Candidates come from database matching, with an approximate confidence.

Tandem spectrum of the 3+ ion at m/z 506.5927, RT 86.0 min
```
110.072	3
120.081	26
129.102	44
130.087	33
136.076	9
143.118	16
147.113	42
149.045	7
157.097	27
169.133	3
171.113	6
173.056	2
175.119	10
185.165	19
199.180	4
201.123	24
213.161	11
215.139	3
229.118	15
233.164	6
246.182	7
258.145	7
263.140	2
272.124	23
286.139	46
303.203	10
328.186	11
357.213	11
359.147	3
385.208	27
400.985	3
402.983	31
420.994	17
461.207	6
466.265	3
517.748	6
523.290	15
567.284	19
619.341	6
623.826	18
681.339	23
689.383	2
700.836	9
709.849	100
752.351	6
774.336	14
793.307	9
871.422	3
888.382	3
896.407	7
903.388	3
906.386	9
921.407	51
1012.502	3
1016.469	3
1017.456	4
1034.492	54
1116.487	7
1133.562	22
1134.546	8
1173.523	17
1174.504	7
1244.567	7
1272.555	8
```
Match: VGDIVIFNDGYGVK and a sodium ion in place of a proton (+21.982 Da), position not fixed by the fragments
Assignment confidence: 0.90
Protein: Co-chaperonin GroES (groES, P0A6G1)
Position in protein: 61-74
Observed mass: 1516.756 Da
Ions assigned: 120.08 = imm(F), 129.10 = a2, 130.09 = y1-17, 136.08 = imm(Y), 147.11 = y1, 157.10 = b2, 173.06 = int(GD), 185.17 = int(IV-28), 201.12 = int(DI-28), 213.16 = int(IV), 229.12 = int(DI), 246.18 = y2, 272.12 = b3, 286.14 = int(GDI), 303.20 = y3, 328.19 = int(DIV), 357.21 = a4, 385.21 = b4, 461.21 = y8^2, 466.27 = y4, 517.75 = y9^2, 523.29 = y5, 567.28 = y10^2, 623.83 = y11^2, 681.34 = y12^2, 709.85 = y13^2, 774.34 = y7, 921.41 = y8, 1017.46 = y9-17, 1034.49 = y9, 1133.56 = y10

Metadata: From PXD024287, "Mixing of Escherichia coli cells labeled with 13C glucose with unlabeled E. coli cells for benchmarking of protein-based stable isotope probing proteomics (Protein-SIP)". The sample derives from Escherichia coli. Sample details: strain: K-12; material: cell pellet; medium: M9 minimal medium with glucose. The proteins underwent trypsin digestion. The instrument was Q Exactive Plus, and the fragmentation method was HCD.